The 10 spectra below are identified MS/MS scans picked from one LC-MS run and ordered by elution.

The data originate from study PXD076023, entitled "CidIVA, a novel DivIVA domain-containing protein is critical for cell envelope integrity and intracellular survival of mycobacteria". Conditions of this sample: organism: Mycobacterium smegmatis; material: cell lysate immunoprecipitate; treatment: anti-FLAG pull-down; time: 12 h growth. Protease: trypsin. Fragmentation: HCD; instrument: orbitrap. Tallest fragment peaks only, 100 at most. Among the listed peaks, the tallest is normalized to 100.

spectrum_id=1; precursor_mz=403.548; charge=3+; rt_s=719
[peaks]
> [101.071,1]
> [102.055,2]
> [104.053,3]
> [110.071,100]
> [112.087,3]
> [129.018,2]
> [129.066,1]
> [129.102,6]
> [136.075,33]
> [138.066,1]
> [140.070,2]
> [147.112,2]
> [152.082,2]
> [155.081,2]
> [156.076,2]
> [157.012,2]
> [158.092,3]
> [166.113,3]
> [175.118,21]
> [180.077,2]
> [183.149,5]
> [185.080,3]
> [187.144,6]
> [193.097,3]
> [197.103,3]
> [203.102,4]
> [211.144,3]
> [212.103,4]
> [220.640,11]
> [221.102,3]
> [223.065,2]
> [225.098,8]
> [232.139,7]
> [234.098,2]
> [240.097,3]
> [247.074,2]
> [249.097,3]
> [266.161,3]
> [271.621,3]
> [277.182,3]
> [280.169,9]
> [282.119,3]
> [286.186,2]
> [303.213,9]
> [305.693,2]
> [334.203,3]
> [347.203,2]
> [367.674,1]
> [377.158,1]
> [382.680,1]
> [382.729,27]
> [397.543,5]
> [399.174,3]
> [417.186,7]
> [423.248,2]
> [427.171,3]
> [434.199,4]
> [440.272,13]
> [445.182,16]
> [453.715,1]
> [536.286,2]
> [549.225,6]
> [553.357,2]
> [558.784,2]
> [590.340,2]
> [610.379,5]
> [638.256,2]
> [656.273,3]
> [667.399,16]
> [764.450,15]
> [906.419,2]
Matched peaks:
110.071 → immonium H
136.075 → immonium Y
382.729 → y7++
175.118 → y1+
445.182 → b4+
667.399 → y6+
764.450 → y7+
440.272 → y3+
220.640 → y3++
303.213 → y2+
225.098 → b2+
417.186 → a4+
610.379 → y5+
397.543 → precursor-H2O+++
212.103 → internal-PGG
282.119 → b3+
271.621 → b5++
656.273 → b7+
112.087 → immonium R-NH3
277.182 → y4++
427.171 → b4-H2O+
197.103 → a2+
158.092 → y1-NH3+
266.161 → internal-HK
334.203 → y6++
536.286 → y10++
590.340 → internal-PGGLHK
423.248 → y3-NH3+
906.419 → b9+
286.186 → y2-NH3+
305.693 → y5++
155.081 → internal-PG
553.357 → y4+
453.715 → b9++
Candidate: HSGYPGGLHKR
Certainty: secure, 99%
Lower-ranked matches: none close
Molecular formula: C53H81N19O14; Theoretical neutral mass: 1207.6210 Da

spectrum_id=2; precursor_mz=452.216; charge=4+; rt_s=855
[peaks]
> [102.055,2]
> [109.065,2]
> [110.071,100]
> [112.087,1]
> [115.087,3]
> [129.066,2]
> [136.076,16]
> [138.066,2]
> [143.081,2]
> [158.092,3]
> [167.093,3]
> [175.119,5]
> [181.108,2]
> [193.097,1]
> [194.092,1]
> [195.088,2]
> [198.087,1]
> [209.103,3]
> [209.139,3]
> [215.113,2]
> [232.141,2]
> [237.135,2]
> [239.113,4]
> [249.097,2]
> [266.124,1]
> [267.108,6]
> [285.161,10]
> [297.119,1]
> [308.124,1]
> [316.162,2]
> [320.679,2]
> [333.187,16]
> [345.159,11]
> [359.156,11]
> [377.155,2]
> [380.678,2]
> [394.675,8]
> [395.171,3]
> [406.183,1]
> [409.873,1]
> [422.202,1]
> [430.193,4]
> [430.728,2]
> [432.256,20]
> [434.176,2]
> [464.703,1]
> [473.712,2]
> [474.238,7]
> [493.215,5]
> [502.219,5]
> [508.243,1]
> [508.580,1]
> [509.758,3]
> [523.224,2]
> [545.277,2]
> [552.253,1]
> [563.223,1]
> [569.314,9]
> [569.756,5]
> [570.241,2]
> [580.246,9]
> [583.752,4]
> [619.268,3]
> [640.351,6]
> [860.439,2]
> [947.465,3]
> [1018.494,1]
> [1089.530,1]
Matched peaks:
110.071 → immonium H
432.256 → y4+
136.076 → immonium Y
333.187 → y3+
359.156 → b7++
285.161 → y5++
580.246 → b6+
569.314 → y5+
394.675 → b8++
474.238 → y9++
640.351 → y6+
267.108 → b2+
175.119 → y1+
502.219 → b11++
493.215 → b11-H2O++
430.193 → b9++
239.113 → a2+
583.752 → b12++
115.087 → internal-AA-CO
209.103 → internal-HA
619.268 → b13++
209.139 → internal-HV-CO
167.093 → internal-GH-CO
509.758 → y10++
947.465 → y9+
395.171 → b3+
158.092 → y1-NH3+
232.141 → y2+
320.679 → y6++
545.277 → y11++
143.081 → internal-AA
249.097 → b2-H2O+
237.135 → internal-HV
473.712 → b10++
195.088 → internal-GH
523.224 → b5+
434.176 → b4-H2O+
129.066 → internal-GA
377.155 → b3-H2O+
860.439 → y8+
102.055 → immonium E
215.113 → y2-NH3+
316.162 → y3-NH3+
181.108 → internal-HA-CO
464.703 → b10-H2O++
198.087 → b3++
308.124 → internal-SGY
112.087 → immonium R-NH3
552.253 → a6+
266.124 → internal-AGH
563.223 → b6-NH3+
Candidate: HEQGAGHAASGYAHVTGR
Certainty: secure, 99%
Lower-ranked matches: none close
Molecular formula: C75H112N28O25; Theoretical neutral mass: 1804.8353 Da

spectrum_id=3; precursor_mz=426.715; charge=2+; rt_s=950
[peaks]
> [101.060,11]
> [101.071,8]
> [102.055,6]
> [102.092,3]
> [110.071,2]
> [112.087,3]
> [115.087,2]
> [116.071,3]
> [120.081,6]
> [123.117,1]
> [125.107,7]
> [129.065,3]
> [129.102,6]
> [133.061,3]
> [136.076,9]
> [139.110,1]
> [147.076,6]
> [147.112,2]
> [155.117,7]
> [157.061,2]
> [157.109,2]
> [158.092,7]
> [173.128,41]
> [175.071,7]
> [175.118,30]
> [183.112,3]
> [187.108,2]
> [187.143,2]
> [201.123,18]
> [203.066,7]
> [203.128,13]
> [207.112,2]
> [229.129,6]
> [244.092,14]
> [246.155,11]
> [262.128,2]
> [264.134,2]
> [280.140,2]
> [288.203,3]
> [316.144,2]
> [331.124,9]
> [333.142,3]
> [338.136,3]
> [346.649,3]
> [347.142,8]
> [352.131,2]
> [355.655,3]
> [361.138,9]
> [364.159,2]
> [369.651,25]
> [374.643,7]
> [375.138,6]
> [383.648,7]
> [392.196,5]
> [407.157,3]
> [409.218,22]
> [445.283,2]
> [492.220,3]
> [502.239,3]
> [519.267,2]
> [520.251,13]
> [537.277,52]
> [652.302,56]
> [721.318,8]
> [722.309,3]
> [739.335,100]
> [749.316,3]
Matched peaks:
739.335 → y6+
652.302 → y5+
537.277 → y4+
173.128 → a2+
175.118 → y1+
409.218 → y3+
201.123 → b2+
244.092 → internal-DQ
520.251 → y4-NH3+
246.155 → y2+
136.076 → immonium Y
331.124 → internal-SDQ
721.318 → y6-H2O+
101.071 → immonium Q
158.092 → y1-NH3+
175.071 → internal-SD-CO
203.066 → internal-SD
229.129 → y2-NH3+
392.196 → y3-NH3+
183.112 → b2-H2O+
722.309 → y6-NH3+
112.087 → immonium R-NH3
407.157 → internal-DQY
519.267 → y4-H2O+
157.109 → y1-H2O+
Candidate: LSDQYAR
Certainty: secure, 99%
Lower-ranked matches: none close
Molecular formula: C36H57N11O13; Theoretical neutral mass: 851.4137 Da

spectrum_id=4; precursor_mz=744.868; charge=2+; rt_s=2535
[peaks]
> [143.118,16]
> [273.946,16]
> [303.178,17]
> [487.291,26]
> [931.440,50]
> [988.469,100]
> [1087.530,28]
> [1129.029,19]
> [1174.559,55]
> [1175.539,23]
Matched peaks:
988.469 → y10+
1174.559 → y12+
931.440 → y9+
1087.530 → y11+
303.178 → y3+
Candidate: GSGISVGPSETVDAGR
Certainty: probable, 90%
Lower-ranked matches: none close
Molecular formula: C60H101N19O25; Theoretical neutral mass: 1487.7216 Da

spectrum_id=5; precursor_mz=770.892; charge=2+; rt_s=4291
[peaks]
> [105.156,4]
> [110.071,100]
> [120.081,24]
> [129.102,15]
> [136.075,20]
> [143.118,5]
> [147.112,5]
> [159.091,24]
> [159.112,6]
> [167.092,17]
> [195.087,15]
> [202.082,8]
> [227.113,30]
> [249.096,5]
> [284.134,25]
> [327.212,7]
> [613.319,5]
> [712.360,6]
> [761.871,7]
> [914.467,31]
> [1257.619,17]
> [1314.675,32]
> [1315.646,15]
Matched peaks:
110.071 → immonium H
1314.675 → b12+
914.467 → b8+
227.113 → y2+
284.134 → y3+
120.081 → immonium F
167.092 → internal-GH-CO
195.087 → internal-GH
327.212 → b3+
143.118 → a2+
Candidate: GIRPLFDDITEGHA
Certainty: probable, 90%
Lower-ranked matches: none close
Molecular formula: C68H105N19O22; Theoretical neutral mass: 1539.7682 Da

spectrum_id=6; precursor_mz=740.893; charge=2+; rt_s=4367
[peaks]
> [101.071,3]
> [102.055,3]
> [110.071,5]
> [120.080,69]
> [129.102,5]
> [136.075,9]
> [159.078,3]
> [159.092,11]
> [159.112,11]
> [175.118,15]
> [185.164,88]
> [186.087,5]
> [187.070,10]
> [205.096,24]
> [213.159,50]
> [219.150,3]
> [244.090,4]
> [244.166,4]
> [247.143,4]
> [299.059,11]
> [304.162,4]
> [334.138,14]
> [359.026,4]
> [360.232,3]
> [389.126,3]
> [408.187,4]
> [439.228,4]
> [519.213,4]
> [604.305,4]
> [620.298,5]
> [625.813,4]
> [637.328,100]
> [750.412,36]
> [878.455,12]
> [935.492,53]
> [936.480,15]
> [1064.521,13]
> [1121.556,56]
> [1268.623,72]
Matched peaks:
637.328 → y5+
185.164 → a2+
1268.623 → y11+
120.080 → immonium F
1121.556 → y10+
935.492 → y8+
213.159 → b2+
750.412 → y6+
205.096 → internal-FG
175.118 → y1+
334.138 → internal-FGE
187.070 → internal-GE
136.075 → immonium Y
186.087 → internal-GQ
620.298 → y5-NH3+
247.143 → internal-VF
304.162 → internal-VFG
439.228 → y3+
244.090 → internal-GEG
625.813 → y11-H2O++
101.071 → immonium Q
219.150 → internal-VF-CO
159.078 → internal-GE-CO
102.055 → immonium E
Candidate: LVFGEGQLPTTYR
Certainty: secure, 99%
Lower-ranked matches: none close
Molecular formula: C68H105N17O20; Theoretical neutral mass: 1479.7722 Da

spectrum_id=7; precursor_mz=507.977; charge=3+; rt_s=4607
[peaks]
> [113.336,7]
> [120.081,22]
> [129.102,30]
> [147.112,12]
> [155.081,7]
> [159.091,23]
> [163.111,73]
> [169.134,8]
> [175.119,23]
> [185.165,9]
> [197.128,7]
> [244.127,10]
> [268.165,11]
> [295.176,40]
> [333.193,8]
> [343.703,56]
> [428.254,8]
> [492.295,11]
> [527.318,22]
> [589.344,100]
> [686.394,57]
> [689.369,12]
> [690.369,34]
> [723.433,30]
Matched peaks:
589.344 → y5+
686.394 → y6+
343.703 → y6++
295.176 → y5++
723.433 → b7+
175.119 → y1+
120.081 → immonium F
527.318 → b5+
268.165 → internal-APV
492.295 → y4+
244.127 → internal-DK
185.165 → a2+
169.134 → internal-PV-CO
155.081 → internal-PG
197.128 → internal-PV
Candidate: VLDKAPVIPPGIFR
Certainty: probable, 90%
Lower-ranked matches: none close
Molecular formula: C73H120N18O17; Theoretical neutral mass: 1520.9079 Da

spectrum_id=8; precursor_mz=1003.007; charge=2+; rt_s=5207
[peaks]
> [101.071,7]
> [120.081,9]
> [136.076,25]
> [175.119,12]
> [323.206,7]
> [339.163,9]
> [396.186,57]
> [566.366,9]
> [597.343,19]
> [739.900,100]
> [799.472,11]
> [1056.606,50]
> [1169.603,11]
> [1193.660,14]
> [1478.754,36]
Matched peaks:
739.900 → y15++
396.186 → b4+
1056.606 → y11+
1478.754 → y15+
597.343 → y12++
1193.660 → y12+
175.119 → y1+
799.472 → y8+
339.163 → b3+
101.071 → immonium Q
Candidate: [-17.0265]-QNLGMPGMHGTVAAVAALQR
Certainty: probable, 90%
Lower-ranked matches: none close
Molecular formula: C85H141N27O25S2; Theoretical neutral mass: 2004.0033 Da

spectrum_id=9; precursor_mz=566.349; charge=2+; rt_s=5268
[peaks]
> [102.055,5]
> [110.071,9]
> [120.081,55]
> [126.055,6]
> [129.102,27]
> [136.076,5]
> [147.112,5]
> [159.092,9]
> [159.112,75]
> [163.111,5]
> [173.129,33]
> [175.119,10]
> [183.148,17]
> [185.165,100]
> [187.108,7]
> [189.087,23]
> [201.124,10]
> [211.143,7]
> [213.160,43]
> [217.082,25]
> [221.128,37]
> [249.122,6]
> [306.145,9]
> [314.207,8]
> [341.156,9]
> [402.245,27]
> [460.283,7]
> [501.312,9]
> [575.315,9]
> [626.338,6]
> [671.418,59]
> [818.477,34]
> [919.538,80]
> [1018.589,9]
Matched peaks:
185.165 → a2+
919.538 → y9+
671.418 → y7+
120.081 → immonium F
213.160 → b2+
221.128 → internal-TF-CO
818.477 → y8+
173.129 → internal-VT-CO
402.245 → y4+
201.124 → internal-VT
175.119 → y1+
501.312 → y5+
1018.589 → y10+
306.145 → internal-TFG
314.207 → b3+
249.122 → internal-TF
Candidate: LVTFGLVGLGR
Certainty: secure, 99%
Lower-ranked matches: none close
Molecular formula: C53H90N14O13; Theoretical neutral mass: 1130.6812 Da

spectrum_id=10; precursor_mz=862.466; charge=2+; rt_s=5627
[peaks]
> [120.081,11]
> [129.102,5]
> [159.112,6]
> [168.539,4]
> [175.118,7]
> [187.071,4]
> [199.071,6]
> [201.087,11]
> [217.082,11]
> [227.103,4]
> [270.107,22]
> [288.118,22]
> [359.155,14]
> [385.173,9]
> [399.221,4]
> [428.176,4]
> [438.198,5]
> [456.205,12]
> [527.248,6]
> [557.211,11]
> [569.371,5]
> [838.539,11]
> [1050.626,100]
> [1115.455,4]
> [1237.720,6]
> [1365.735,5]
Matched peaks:
1050.626 → y10+
270.107 → b3-H2O+
288.118 → b3+
359.155 → b4+
838.539 → y8+
201.087 → internal-AE
217.082 → b2+
175.118 → y1+
199.071 → b2-H2O+
569.371 → y5+
Candidate: DTAAESVPDVVAPLIAR
Certainty: probable, 90%
Lower-ranked matches: none close
Molecular formula: C75H126N20O26; Theoretical neutral mass: 1722.9152 Da